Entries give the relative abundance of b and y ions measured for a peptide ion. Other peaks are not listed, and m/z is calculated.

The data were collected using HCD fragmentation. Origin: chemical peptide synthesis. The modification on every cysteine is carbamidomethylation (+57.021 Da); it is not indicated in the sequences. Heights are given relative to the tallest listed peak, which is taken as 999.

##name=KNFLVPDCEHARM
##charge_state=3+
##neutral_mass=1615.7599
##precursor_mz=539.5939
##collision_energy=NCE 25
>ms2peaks
150.058:30 <y1+>
243.145:60 <b2+>
257.631:80 <y4++>
306.159:20 <y2+>
377.197:80 <y3+>
390.214:40 <b3+>
402.168:270 <y6++>
459.681:20 <y7++>
503.298:100 <b4+>
508.208:999 <y8++>
514.255:140 <y4+>
557.742:330 <y9++>
602.366:260 <b5+>
614.284:120 <y10++>
620.793:40 <b10++>
643.298:60 <y5+>
687.818:200 <y11++>
744.840:380 <y12++>
803.329:50 <y6+>
814.446:100 <b7+>
918.356:50 <y7+>
1015.408:589 <y8+>
1114.477:80 <y9+>
$$$$

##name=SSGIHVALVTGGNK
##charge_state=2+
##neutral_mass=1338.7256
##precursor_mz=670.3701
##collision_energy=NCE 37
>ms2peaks
147.113:370 <y1+>
175.071:90 <b2+>
232.093:320 <b3+>
261.156:280 <y2+>
318.177:290 <y3+>
345.177:100 <b4+>
375.199:490 <y4+>
476.246:799 <y5+>
482.236:899 <b5+>
498.285:290 <y10++>
575.315:390 <y6+>
581.304:579 <b6+>
626.854:50 <y13++>
652.341:539 <b7+>
688.399:220 <y7+>
759.436:999 <y8+>
765.425:460 <b8+>
858.504:559 <y9+>
864.494:180 <b9+>
995.563:310 <y10+>
1079.584:50 <b12+>
$$$$

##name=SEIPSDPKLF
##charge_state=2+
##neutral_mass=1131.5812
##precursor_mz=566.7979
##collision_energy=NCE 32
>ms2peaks
166.086:100 <y1+>
217.082:999 <b2+>
279.170:50 <y2+>
330.166:80 <b3+>
402.219:500 <y7++>
407.265:40 <y3+>
458.761:50 <y8++>
504.318:599 <y4+>
619.345:50 <y5+>
706.377:100 <y6+>
803.430:829 <y7+>
916.514:60 <y8+>
$$$$

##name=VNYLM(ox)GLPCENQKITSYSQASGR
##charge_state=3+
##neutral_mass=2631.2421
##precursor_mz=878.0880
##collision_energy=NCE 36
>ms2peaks
175.119:70 <y1+>
214.119:999 <b2+>
232.140:60 <y2+>
319.172:90 <y3+>
377.182:460 <b3+>
390.210:110 <y4+>
490.266:50 <b4+>
599.315:30 <y11++>
605.300:220 <y6+>
637.301:10 <b5+>
694.323:20 <b6+>
720.365:20 <y13++>
768.363:180 <y7+>
784.887:40 <y14++>
807.407:30 <b7+>
855.396:350 <y8+>
864.902:90 <y15++>
913.429:769 <y16++>
956.443:919 <y9+>
969.971:50 <y17++>
998.481:70 <y18++>
1069.527:569 <y10+>
1071.999:40 <y19++>
1197.622:250 <y11+>
1325.681:90 <y12+>
1439.724:120 <y13+>
1568.766:50 <y14+>
1728.797:20 <y15+>
1825.850:90 <y16+>
$$$$

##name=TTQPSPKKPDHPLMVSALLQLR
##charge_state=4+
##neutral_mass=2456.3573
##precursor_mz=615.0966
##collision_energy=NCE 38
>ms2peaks
175.119:360 <y1+>
203.103:160 <b2+>
288.203:190 <y2+>
331.161:50 <b3+>
416.262:569 <y3+>
515.246:40 <b5+>
529.346:999 <y4+>
609.317:70 <b11++>
642.430:460 <y5+>
713.467:220 <y6+>
714.386:100 <b13++>
752.428:70 <y20+++>
779.906:90 <b14++>
795.445:40 <y14++>
800.499:480 <y7+>
829.440:60 <b15++>
859.493:50 <y15++>
868.489:50 <b8+>
872.956:60 <b16++>
899.567:150 <y8+>
908.475:70 <b17++>
1030.608:350 <y9+>
1080.568:40 <b10+>
1143.692:60 <y10+>
1217.627:60 <b11+>
1240.745:60 <y11+>
$$$$

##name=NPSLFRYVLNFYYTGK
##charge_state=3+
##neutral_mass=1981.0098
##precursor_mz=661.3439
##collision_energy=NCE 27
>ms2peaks
147.113:253 <y1+>
204.134:205 <y2+>
212.103:373 <b2+>
299.135:84 <b3+>
305.182:168 <y3+>
439.730:120 <b7++>
468.245:349 <y4+>
489.264:217 <b8++>
545.806:156 <b9++>
602.827:96 <b10++>
631.309:506 <y5+>
676.362:84 <b11++>
712.372:205 <y11++>
778.377:385 <y6+>
785.906:830 <y12++>
842.448:554 <y13++>
878.452:132 <b7+>
885.964:999 <y14++>
892.420:710 <y7+>
934.491:337 <y15++>
977.520:132 <b8+>
1005.504:481 <y8+>
1090.604:72 <b9+>
$$$$

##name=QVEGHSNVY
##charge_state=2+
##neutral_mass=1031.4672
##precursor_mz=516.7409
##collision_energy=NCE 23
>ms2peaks
182.081:999 <y1+>
228.134:152 <b2+>
281.150:195 <y2+>
376.670:152 <b7++>
426.204:456 <b8++>
551.257:33 <b5+>
676.305:98 <y6+>
752.332:152 <b7+>
805.348:337 <y7+>
851.401:337 <b8+>
904.416:43 <y8+>
$$$$

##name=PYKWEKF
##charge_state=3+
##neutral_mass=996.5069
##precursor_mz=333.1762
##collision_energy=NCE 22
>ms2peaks
166.086:350 <y1+>
261.123:50 <b2+>
288.152:30 <b4++>
294.181:110 <y2+>
305.155:10 <y4++>
369.203:140 <y5++>
389.218:30 <b3+>
416.721:130 <b6++>
423.224:100 <y3+>
450.734:999 <y6++>
575.298:20 <b4+>
609.303:290 <y4+>
704.340:20 <b5+>
737.398:70 <y5+>
$$$$

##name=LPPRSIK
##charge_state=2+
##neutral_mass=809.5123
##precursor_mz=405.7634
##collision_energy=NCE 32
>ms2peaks
147.113:90 <y1+>
211.144:70 <b2+>
276.169:10 <b5++>
300.695:40 <y5++>
349.221:809 <y6++>
503.330:10 <y4+>
551.330:50 <b5+>
600.383:999 <y5+>
697.436:270 <y6+>
$$$$

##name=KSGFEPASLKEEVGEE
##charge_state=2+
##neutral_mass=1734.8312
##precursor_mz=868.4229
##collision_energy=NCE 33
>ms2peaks
148.060:294 <y1+>
216.134:188 <b2+>
273.156:71 <b3+>
334.124:200 <y3+>
420.224:188 <b4+>
433.193:188 <y4+>
523.287:24 <b10++>
549.267:999 <b5+>
562.235:47 <y5+>
587.809:282 <b11++>
594.293:12 <y11++>
646.320:59 <b6+>
652.330:482 <b12++>
691.278:35 <y6+>
701.864:247 <b13++>
717.357:247 <b7+>
730.375:94 <b14++>
794.896:141 <b15++>
804.389:235 <b8+>
819.373:259 <y7+>
917.473:588 <b9+>
932.457:94 <y8+>
1019.489:106 <y9+>
1045.568:165 <b10+>
1090.526:47 <y10+>
1174.610:94 <b11+>
1187.579:564 <y11+>
1303.653:188 <b12+>
1316.622:71 <y12+>
1402.721:59 <b13+>
1459.743:24 <b14+>
1463.690:24 <y13+>
1520.712:59 <y14+>
1607.744:71 <y15+>
$$$$

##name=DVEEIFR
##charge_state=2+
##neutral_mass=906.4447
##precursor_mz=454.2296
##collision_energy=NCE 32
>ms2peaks
175.119:150 <y1+>
215.103:190 <b2+>
322.187:150 <y2+>
344.145:30 <b3+>
435.271:220 <y3+>
564.314:320 <y4+>
693.357:999 <y5+>
$$$$

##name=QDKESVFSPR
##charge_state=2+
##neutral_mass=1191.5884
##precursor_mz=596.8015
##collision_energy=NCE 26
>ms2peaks
175.119:180 <y1+>
244.093:110 <b2+>
272.172:250 <y2+>
359.204:390 <y3+>
372.188:50 <b3+>
475.259:749 <y8++>
501.230:120 <b4+>
506.272:669 <y4+>
532.772:210 <y9++>
605.341:340 <y5+>
687.331:50 <b6+>
692.373:999 <y6+>
821.415:779 <y7+>
949.510:360 <y8+>
1064.537:60 <y9+>
$$$$